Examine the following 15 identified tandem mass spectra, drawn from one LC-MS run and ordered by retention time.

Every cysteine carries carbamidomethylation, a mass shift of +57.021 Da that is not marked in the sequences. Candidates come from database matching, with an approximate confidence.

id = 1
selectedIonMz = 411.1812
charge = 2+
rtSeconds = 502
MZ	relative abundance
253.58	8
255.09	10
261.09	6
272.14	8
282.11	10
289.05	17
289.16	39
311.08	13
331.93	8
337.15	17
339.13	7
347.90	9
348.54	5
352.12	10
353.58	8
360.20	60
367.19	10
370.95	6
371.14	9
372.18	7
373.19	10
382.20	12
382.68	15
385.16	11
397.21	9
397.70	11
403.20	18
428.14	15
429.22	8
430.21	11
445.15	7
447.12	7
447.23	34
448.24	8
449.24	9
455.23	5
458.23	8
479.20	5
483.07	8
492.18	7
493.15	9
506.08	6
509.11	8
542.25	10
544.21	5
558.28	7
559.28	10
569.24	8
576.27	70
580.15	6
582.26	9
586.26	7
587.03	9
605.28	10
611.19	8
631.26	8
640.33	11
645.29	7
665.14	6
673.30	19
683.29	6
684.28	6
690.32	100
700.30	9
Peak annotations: 289.16 y3+ +GGR, 360.20 y4+ +A, 447.23 y5+ +S, 576.27 y6+ +E, 690.32 y7+ +N, 272.14 y3-NH3+, 429.22 y5-H2O+, 430.21 y5-NH3+, 673.30 y7-NH3+, 337.15 y7-NH3++
Possible sequences:
- MNESAGGR (confident, 99%)
Precursor mass error: -2.3 ppm
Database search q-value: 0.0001

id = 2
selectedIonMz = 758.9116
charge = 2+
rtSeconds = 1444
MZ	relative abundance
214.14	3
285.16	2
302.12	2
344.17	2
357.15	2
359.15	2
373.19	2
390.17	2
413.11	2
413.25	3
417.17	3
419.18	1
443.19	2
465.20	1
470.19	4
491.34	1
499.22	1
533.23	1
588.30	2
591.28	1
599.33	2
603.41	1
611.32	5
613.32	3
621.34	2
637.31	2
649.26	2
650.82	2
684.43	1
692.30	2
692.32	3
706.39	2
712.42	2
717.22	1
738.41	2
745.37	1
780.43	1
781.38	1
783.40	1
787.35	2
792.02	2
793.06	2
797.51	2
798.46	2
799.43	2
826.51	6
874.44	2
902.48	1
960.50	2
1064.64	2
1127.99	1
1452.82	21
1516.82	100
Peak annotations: 591.28 y5+, 692.32 y6+ +T, 599.33 b5+, 712.42 b6+ +I, 413.25 b7++ +I, 621.34 b11++, 1516.82 parent+
Possible sequences:
- VRPVM[Oxidation]IITSNNEK (probable, 90%)
Precursor mass error: +0.5 ppm
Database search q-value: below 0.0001

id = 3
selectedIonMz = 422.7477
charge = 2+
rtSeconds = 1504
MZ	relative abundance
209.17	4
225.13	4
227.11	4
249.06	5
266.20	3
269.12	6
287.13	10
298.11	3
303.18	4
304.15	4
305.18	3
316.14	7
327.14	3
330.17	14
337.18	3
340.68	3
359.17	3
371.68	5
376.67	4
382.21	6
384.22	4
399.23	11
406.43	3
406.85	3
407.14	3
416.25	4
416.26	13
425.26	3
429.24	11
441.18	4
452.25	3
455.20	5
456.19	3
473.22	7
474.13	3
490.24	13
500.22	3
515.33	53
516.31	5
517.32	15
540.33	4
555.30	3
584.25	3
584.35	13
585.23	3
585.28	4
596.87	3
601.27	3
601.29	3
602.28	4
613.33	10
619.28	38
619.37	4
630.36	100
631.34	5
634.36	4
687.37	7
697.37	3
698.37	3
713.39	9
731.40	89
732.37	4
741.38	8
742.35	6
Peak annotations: 303.18 y2+ +QR, 416.26 y3+ +L, 515.33 y4+ +V, 630.36 y5+ +D, 731.40 y6+ +T, 330.17 b3+ +LTD, 429.24 b4+ +V, 399.23 y3-NH3+, 613.33 y5-NH3+, 713.39 y6-H2O+
Possible sequences:
- LTDVLQR (confident, 99%)
Precursor mass error: -0.7 ppm
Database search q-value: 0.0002

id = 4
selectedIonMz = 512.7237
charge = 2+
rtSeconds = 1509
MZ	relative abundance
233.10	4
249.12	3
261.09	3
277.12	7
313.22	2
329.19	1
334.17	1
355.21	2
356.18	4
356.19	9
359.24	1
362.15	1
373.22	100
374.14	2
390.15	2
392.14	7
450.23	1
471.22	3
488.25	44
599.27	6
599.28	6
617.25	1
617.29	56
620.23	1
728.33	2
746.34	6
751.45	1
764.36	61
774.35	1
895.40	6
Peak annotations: 373.22 y3+ +PTR, 488.25 y4+ +D, 617.29 y5+ +E, 764.36 y6+ +F, 895.40 y7+ +M, 261.09 b2+ +EM, 355.21 y3-H2O+, 356.19 y3-NH3+, 471.22 y4-NH3+, 599.28 y5-H2O+, 746.34 y6-H2O+, 390.15 b3-H2O+, 233.10 a2+, 249.12 internal FE-CO, 277.12 internal FE, 392.14 internal FED
Possible sequences:
- EMFEDPTR (confident, 99%)
Precursor mass error: -0.3 ppm
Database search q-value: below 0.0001

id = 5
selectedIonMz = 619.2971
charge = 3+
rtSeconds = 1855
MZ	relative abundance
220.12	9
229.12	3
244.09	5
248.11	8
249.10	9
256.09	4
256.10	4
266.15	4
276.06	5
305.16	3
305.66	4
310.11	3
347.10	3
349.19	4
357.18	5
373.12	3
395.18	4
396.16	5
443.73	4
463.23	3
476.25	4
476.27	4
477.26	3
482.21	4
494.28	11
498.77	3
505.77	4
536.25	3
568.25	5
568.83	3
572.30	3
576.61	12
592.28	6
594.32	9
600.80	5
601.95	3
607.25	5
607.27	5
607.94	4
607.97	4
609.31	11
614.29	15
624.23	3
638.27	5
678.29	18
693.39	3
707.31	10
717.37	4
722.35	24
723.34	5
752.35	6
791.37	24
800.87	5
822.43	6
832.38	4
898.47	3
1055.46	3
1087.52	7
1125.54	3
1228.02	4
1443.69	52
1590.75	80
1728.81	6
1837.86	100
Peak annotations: 494.28 y3+ +YRR, 609.31 y4+ +D, 305.16 y4++, 1087.52 y8+, 600.80 y9++ +I, 1443.69 y12+ +GGE, 722.35 y12++, 1590.75 y13+ +F, 576.61 y14+++ +H, 592.28 y4-NH3+, 707.31 y5-NH3+, 248.11 b2-H2O+, 249.10 b2-NH3+, 395.18 b3-H2O+, 396.16 b3-NH3+, 638.27 b6-H2O+, 832.38 b14-H2O++, 229.12 internal LD, 244.09 internal GGE
Possible sequences:
- QHFGGEIYSLDDYRR (probable, 90%)
Precursor mass error: +2.5 ppm
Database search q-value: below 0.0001
Likely interfering peptide: DCAVIAEMDGR/2 at m/z 618.77, with 347.10 b3+, 607.25 y5+, 678.29 y6+, 791.37 y7+

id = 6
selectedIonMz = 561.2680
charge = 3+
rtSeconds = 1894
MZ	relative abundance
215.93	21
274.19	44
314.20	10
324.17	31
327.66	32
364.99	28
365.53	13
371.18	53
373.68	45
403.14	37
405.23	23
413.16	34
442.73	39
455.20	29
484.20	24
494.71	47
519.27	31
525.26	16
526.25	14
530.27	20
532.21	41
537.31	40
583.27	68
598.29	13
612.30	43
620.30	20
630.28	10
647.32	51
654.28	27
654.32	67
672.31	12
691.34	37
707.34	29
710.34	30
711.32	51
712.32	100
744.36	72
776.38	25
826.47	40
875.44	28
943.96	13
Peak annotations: 526.25 y4+, 583.27 y5+ +G, 654.32 y6+ +A, 327.66 y6++, 711.32 y7+ +G, 672.31 b7+, 519.27 y5-CH4SO+, 875.44 y9-CH4SO+
Possible sequences:
- LVSDAEGAVEGAGGM[Oxidation]FR (probable, 90%)
Precursor mass error: +2.6 ppm
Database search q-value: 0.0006

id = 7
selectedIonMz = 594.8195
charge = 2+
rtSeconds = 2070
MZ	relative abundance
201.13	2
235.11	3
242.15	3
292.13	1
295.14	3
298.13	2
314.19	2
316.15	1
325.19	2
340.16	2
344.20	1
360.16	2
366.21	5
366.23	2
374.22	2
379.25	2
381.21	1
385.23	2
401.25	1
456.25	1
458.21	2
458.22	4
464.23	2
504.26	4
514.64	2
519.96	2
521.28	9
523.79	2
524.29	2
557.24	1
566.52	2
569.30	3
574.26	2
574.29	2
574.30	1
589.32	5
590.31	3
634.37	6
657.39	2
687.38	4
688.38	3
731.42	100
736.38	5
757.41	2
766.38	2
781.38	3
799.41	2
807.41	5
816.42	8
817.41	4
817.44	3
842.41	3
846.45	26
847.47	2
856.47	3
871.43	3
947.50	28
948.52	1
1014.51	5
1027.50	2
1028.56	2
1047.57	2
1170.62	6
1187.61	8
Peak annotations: 374.22 y3+ +AQR, 521.28 y4+ +F, 634.37 y5+ +L, 731.42 y6+ +P, 366.21 y6++, 846.45 y7+ +D, 947.50 y8+ +T, 523.79 y9++ +V, 242.15 b3+ +AAV, 458.22 b5+ +TD, 1014.51 b10+, 504.26 y4-NH3+, 1028.56 y9-H2O+, 325.19 b4-H2O+, 201.13 internal VT, 316.15 internal VTD
Possible sequences:
- AAVTDPLFAQR (confident, 99%)
Precursor mass error: -4.6 ppm
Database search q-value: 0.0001

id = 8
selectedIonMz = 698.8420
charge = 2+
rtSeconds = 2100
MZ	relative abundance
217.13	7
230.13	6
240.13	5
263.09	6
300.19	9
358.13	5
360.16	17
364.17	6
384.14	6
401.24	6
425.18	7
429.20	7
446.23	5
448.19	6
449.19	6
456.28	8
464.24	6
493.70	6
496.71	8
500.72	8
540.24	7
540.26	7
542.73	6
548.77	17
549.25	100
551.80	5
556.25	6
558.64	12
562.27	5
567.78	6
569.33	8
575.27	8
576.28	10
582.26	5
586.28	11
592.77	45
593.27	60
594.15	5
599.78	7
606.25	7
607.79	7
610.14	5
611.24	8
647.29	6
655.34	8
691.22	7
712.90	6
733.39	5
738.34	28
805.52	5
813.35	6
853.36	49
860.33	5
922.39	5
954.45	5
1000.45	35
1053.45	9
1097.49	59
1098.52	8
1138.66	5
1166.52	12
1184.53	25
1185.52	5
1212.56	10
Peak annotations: 446.23 y4+, 575.27 y5+ +E, 738.34 y6+ +Y, 853.36 y7+ +D, 1000.45 y8+ +F, 500.72 y8++, 1097.49 y9+ +P, 549.25 y9++, 1184.53 y10+ +S, 592.77 y10++, 300.19 b3+ +LVS, 429.20 y4-NH3+, 540.24 y9-H2O++, 1166.52 y10-H2O+, 358.13 internal ENN, 360.16 internal PFD, 593.27 y10++ isotope
Possible sequences:
- LVSPFDYENNAK (confident, 99%)
Precursor mass error: +1.7 ppm
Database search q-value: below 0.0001

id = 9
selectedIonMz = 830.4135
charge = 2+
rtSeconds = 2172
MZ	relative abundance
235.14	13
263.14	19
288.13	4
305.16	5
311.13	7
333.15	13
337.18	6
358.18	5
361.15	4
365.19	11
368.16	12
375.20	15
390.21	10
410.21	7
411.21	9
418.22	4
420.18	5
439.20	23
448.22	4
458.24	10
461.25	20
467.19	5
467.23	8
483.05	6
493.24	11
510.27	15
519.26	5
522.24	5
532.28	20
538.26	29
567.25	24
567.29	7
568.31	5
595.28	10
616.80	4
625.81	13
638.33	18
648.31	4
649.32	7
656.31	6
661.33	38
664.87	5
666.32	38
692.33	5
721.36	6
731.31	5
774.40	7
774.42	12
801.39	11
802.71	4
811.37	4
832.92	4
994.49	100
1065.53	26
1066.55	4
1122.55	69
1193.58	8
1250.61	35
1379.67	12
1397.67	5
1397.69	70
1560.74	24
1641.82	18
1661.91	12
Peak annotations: 390.21 y3+ +SQR, 461.25 y4+ +A, 532.28 y5+ +A, 661.33 y6+ +E, 774.42 y7+ +I, 994.49 y9+ +YG, 1065.53 y10+ +A, 1122.55 y11+ +G, 1193.58 y12+ +A, 1250.61 y13+ +G, 625.81 y13++, 1397.69 y14+ +F, 1560.74 y15+ +Y, 263.14 b2+ +VY, 410.21 b3+ +F, 467.23 b4+ +G, 538.26 b5+ +A, 595.28 b6+ +G, 666.32 b7+ +A, 616.80 y13-H2O++, 1379.67 y14-H2O+, 648.31 b7-H2O+, 811.37 b8-H2O+, 235.14 a2+, 510.27 a5+, 567.29 a6+, 638.33 a7+, 333.15 internal FGAG, 368.16 internal YFG, 439.20 internal YFGA
Possible sequences:
- VYFGAGAYGIEAASQR (confident, 99%)
Precursor mass error: +4.3 ppm
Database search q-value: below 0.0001

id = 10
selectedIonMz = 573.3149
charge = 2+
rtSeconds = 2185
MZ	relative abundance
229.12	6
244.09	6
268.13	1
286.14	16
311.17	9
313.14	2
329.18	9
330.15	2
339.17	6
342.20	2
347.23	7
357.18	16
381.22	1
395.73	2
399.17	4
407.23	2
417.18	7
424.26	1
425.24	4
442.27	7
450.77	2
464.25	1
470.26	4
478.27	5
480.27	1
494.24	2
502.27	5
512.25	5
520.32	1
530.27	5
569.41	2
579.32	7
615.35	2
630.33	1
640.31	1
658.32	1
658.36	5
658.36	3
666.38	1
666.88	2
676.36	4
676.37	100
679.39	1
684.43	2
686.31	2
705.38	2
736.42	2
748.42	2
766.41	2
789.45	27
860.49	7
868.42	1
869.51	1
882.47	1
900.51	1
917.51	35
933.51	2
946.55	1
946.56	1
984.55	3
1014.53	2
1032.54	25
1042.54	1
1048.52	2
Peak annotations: 676.36 y6+, 789.45 y7+ +L, 1032.54 y9+ +NE, 357.18 b3+ +LNE, 470.26 b4+ +L, 658.36 y6-H2O+, 1014.53 y9-H2O+, 339.17 b3-H2O+, 329.18 a3+, 442.27 a4+
Possible sequences:
- LNELEARIST (probable, 90%)
Precursor mass error: +5.6 ppm
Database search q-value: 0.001

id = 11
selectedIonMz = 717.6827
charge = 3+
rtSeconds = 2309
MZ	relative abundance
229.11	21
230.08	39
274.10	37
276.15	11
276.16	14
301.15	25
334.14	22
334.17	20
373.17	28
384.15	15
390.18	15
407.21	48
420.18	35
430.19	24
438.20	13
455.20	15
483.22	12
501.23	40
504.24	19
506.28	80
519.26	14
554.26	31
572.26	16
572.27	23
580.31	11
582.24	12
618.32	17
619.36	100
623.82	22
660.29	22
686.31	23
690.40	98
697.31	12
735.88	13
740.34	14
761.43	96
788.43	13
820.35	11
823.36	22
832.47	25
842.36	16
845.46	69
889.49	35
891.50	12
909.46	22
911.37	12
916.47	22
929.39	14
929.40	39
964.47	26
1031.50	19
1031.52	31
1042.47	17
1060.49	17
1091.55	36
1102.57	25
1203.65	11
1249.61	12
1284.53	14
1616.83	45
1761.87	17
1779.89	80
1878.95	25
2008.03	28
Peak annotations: 276.16 y2+ +TR, 407.21 y3+ +M, 506.28 y4+ +V, 619.36 y5+ +L, 690.40 y6+ +A, 761.43 y7+ +A, 832.47 y8+ +A, 889.49 y9+ +G, 1091.55 y11+ +SD, 230.08 b3+ +DGG, 430.19 b5+ +VT, 501.23 b6+ +A, 572.27 b7+ +A, 686.31 b8+ +N, 1060.49 b12+, 390.18 y3-NH3+, 483.22 b6-H2O+, 554.26 b7-H2O+, 842.36 b10-H2O+, 929.40 b11-H2O+, 1042.47 b12-H2O+
Possible sequences:
- DGGVTAANSSSISDGAAALVMTR (confident, 99%)
Precursor mass error: -0.5 ppm
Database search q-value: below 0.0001
Likely interfering peptide: SGEVYEQLSHLGGYGLSVEK/3 at m/z 718.02, with 274.10 b3+, 276.15 y2+, 373.17 b4+, 1616.83 y15+, 1779.89 y16+, 1878.95 y17+

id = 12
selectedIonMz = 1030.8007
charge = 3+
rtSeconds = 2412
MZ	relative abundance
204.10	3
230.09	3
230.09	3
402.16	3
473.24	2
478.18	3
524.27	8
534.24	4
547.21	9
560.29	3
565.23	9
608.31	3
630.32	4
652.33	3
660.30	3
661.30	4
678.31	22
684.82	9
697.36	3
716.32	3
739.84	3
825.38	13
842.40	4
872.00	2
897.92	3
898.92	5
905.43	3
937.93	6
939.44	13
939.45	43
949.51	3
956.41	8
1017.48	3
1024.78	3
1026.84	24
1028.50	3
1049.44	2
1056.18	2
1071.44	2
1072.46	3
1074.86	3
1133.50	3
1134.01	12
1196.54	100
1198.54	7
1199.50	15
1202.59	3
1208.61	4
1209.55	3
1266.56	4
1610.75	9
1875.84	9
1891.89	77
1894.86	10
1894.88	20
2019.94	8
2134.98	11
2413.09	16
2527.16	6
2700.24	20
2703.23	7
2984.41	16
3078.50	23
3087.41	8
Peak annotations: 630.32 y6+, 842.40 y8+ +PD, 939.45 y9+ +P, 1196.54 y11+ +PC, 684.82 y13++ +TA, 1610.75 y15+ +LE, 897.92 y17++ +PS, 1891.89 y18+ +P, 2019.94 y19+ +Q, 2134.98 y20+ +D, 1133.50 y21++ +M, 2413.09 y22+ +F, 402.16 b4+, 565.23 b5+ +Y, 678.31 b6+ +I, 825.38 b7+ +F, 956.41 b8+ +M, 1071.44 b9+ +D, 1199.50 b10+ +Q, 1894.86 b17+, 937.93 y18-NH3++, 1198.54 y22-NH3++, 547.21 b5-H2O+, 660.30 b6-H2O+, 1024.78 parent-H2O+++, 524.27 internal PPSLE
Possible sequences:
- GEQSYIFMDQPPSLETAPCPPDASPAER (confident, 99%)
Precursor mass error: +1.8 ppm
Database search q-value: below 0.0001

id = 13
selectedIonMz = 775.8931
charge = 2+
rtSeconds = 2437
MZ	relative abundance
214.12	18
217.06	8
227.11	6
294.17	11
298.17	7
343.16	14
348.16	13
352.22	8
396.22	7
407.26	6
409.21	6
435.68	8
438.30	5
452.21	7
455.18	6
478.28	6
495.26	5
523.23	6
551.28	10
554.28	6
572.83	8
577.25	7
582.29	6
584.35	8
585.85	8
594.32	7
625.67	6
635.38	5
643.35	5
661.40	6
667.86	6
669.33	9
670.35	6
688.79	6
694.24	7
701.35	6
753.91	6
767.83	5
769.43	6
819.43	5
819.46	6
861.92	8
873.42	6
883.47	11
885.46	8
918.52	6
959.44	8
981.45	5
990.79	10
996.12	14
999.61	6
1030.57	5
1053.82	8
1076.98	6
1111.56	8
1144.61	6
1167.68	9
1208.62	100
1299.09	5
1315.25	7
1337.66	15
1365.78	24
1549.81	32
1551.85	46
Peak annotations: 407.26 y3+ +LFK, 883.47 y7+, 1111.56 y9+ +EV, 1208.62 y10+ +P, 1337.66 y11+ +E, 669.33 y11++, 214.12 b2+ +NV, 343.16 b3+ +E, 819.46 y7-CH4SO+
Possible sequences:
- NVEPEVLM[Oxidation]ESLFK (probable, 90%)
Precursor mass error: +1.2 ppm
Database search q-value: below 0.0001

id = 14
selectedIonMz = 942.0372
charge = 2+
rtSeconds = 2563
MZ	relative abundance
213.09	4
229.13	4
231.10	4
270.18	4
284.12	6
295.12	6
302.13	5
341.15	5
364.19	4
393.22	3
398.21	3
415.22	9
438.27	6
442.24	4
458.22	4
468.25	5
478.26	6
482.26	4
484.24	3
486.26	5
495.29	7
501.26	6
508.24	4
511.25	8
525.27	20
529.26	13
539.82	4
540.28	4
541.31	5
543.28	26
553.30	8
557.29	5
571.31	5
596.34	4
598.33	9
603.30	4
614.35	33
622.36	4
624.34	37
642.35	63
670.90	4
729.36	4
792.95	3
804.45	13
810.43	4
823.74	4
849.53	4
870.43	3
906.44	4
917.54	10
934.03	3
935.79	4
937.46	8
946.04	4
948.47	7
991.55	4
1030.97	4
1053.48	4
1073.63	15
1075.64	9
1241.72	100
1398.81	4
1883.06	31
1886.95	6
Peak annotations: 478.26 y4+, 804.45 y7+ +NIV, 917.54 y8+ +L, 1073.63 y10+ +GV, 1241.72 y12+ +PA, 670.90 y13++ +V, 415.22 b4+, 486.26 b5+ +A, 543.28 b6+ +G, 642.35 b7+ +V, 810.43 b9+ +PA, 468.25 b5-H2O+, 525.27 b6-H2O+, 624.34 b7-H2O+, 614.35 a7+, 1883.06 parent+, 231.10 internal TE, 270.18 internal GVL, 302.13 internal ATE
Possible sequences:
- LATEAGVPAGVLNIVTTTR (probable, 90%)
Precursor mass error: +4.0 ppm
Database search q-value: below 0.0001

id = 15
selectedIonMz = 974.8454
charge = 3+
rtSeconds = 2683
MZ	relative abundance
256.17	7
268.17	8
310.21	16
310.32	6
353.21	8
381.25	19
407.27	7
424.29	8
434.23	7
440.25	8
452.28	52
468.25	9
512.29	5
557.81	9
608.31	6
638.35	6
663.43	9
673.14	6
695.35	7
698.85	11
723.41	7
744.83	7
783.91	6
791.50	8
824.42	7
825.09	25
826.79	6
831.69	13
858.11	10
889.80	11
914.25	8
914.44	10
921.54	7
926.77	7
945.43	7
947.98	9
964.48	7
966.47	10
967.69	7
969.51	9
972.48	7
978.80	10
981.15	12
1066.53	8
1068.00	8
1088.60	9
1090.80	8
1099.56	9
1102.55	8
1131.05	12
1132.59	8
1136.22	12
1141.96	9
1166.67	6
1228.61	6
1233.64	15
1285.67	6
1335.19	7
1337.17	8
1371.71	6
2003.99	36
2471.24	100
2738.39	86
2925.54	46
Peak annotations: 1233.64 y10+, 698.85 y11++ +Y, 2003.99 y18+, 1066.53 y20++ +GA, 1131.05 y21++ +E, 2471.24 y23+ +PI, 1285.67 y24++ +V, 2738.39 y26+ +AP, 256.17 b3+ +LAA, 353.21 b4+ +P, 452.28 b5+ +V, 608.31 y10-H2O++, 1166.67 b13-H2O+, 424.29 a5+, 407.27 internal PVPI
Possible sequences:
- LAAPVPIEGAPAPVAGDYPDWLEPHLAR (probable, 90%)
Precursor mass error: +2.3 ppm
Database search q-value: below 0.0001

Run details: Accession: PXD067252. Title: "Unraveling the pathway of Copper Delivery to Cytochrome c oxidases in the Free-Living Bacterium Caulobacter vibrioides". The sample comes from Caulobacter vibrioides NA1000. Washed cell pellets lysed by pressure disruption with 0.01% SDS; FASP with DTT/iodoacetamide and overnight trypsin digestion; nanoElute C18 25 cm nano-LC coupled to timsTOF Pro, DDA-PASEF, Mascot search. Sample details: strain: NA1000; material: whole cells. The protease used was trypsin. Data acquired on timsTOF Pro.